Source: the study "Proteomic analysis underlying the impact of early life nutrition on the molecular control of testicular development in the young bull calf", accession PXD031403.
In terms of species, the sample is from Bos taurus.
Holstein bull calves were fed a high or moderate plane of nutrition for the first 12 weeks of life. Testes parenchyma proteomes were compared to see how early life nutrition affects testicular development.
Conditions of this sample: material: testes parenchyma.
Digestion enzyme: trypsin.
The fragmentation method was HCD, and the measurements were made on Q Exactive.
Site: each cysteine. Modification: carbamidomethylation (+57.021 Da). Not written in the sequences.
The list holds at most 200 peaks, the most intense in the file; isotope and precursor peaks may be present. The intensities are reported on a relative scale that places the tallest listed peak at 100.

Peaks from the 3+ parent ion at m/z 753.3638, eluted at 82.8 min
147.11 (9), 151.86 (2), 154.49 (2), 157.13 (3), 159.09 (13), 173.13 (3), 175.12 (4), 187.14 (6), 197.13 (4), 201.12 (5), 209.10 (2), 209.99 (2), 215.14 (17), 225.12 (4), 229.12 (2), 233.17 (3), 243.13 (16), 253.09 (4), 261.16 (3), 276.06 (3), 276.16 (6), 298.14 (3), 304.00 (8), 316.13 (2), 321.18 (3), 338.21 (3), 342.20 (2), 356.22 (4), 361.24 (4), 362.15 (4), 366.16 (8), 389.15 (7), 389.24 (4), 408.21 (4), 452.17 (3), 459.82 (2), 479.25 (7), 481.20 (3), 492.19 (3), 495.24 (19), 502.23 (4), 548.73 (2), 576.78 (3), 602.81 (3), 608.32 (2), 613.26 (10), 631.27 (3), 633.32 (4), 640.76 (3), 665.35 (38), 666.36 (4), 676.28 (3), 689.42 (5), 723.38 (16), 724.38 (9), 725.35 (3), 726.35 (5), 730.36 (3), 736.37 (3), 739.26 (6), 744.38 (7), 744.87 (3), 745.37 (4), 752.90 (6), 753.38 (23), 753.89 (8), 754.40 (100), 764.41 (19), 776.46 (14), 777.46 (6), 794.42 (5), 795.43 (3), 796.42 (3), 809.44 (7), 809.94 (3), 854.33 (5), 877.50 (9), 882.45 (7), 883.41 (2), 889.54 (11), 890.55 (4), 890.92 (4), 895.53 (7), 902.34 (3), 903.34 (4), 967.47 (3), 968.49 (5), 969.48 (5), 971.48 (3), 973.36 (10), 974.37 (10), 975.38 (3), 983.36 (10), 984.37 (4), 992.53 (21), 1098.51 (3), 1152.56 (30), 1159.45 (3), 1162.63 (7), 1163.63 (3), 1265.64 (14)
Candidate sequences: {"AHEACGPMEIDSALSTVQTLK": "highly likely, 90%"}
Formula: C94H156N26O34S2 | Error: -1.0 ppm | Matched intensity: 13% | Backbone bonds with an ion: 10 of 20 | Source protein: Talin 2 (TLN2, F1MQI1) | Location: 1043-1063 | Taxon: Bos taurus | Residues the ladder does not order: A1-H2, E3-P7, D11-A13, T16-Q18, T19-L20
Annotated peaks: 147.11 [y(1)] | 209.10 [b(2)] | 361.24 [y(3)] | 362.15 [b(7)++] | 492.19 [b(9)++] | 548.73 [b(10)++] | 640.76 [b(12)-H2O++] | 676.28 [b(13)-H2O++] | 689.42 [y(6)] | 776.46 [y(7)] | 777.46 [y(7) iso1] | 854.33 [b(8)] | 889.54 [y(8)] | 890.55 [y(8) iso1] | 983.36 [b(9)] | 1162.63 [y(11)] | 1163.63 [y(11) iso1]